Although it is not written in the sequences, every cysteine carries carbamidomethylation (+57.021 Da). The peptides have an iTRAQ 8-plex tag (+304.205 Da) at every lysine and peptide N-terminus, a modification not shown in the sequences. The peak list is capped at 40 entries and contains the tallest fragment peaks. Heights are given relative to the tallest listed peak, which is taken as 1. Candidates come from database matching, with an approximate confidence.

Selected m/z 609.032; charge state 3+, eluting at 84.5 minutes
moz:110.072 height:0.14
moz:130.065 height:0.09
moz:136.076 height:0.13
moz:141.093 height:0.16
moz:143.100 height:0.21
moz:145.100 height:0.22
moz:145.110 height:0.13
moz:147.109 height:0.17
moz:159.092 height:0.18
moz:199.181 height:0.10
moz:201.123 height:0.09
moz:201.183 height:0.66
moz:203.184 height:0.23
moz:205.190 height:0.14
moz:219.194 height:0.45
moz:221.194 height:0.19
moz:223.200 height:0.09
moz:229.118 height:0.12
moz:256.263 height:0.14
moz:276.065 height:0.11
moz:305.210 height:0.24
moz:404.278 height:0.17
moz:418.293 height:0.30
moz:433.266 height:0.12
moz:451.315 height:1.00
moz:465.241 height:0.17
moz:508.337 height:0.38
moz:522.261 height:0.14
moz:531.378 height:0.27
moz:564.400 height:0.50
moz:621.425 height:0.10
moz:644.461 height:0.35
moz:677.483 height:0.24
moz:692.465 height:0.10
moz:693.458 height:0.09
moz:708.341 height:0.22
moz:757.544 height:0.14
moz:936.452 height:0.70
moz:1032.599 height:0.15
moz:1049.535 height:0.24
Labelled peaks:
  451.315 y1 +K
  564.400 y2 +L
  677.483 y3 +L
  465.241 b1 +C
  522.261 b2 +G
  708.341 b3 +W
  936.452 b5 +LD
  1049.535 b6 +L
  159.092 Imm-W
  305.210 tag ion
Putative IDs:
* CGWLDLVLLK 99%
Chemical formula: C71[13C]14H141N19[15N]2O20S
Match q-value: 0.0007
Protein: Adenylosuccinate synthetase isozyme 2 (ADSS2, P30520)
Protein positions: 338-347
Organism: Homo sapiens
Order not fixed by the main ion series: L4-D5

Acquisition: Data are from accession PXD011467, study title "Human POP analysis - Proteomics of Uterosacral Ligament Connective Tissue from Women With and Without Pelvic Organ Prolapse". Species sampled: Homo sapiens. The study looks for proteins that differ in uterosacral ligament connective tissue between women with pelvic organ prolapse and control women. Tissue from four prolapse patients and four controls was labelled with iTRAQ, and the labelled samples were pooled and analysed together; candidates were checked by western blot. Sample details: material: uterosacral ligament connective tissue. The proteins were cleaved with trypsin. Acquisition was done on Q Exactive.